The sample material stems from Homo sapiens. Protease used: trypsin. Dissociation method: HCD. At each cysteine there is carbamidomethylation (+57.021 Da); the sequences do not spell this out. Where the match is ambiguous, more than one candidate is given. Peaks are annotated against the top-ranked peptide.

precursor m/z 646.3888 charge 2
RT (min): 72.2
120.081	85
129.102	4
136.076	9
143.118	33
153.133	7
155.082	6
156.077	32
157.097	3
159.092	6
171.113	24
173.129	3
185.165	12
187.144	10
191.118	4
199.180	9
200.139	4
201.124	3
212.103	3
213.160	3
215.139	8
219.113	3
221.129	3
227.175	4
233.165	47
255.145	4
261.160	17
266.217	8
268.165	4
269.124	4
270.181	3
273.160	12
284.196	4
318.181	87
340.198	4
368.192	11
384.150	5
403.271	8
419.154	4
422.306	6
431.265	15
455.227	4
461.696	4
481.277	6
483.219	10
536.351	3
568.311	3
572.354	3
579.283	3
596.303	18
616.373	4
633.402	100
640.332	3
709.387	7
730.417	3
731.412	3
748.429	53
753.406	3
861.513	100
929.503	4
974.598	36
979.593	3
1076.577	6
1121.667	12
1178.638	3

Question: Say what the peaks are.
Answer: imm F at 120.081 | GV-CO internal at 129.102 | a2 at 143.118 | y1 at 153.133 | GV internal at 157.097 | b2 at 171.113 | VI-CO internal at 185.165 | II-CO internal at 199.180 | PN internal at 212.103 | VI internal at 213.160 | II internal at 227.175 | LF-CO internal at 233.165 | LF internal at 261.160 | y2 at 266.217 | PNG internal at 269.124 | GVI internal at 270.181 | b3 at 318.181 | PNGV internal at 368.192 | DPNG internal at 384.150 | a4 at 403.271 | y4 at 422.306 | b4 at 431.265 | PNGVI internal at 481.277 | y5 at 536.351 | y6-NH3 at 616.373 | y6 at 633.402 | y7-H2O at 730.417 | y7-H2O iso1 at 731.412 | y7 at 748.429 | y8 at 861.513 | y9 at 974.598 | y10 at 1121.667

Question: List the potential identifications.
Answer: GLFIIDPNGVIK(+6)
Estimated confidence: secure

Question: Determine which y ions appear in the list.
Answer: y1, y2, y4, y5, y6, y7, y8, y9 and y10.

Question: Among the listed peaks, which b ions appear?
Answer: b2, b3 and b4.

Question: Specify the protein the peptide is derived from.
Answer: Thioredoxin-dependent peroxide reductase, mitochondrial (PRDX3, P30048), residues 185 to 196.

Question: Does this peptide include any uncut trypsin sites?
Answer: No missed cleavages.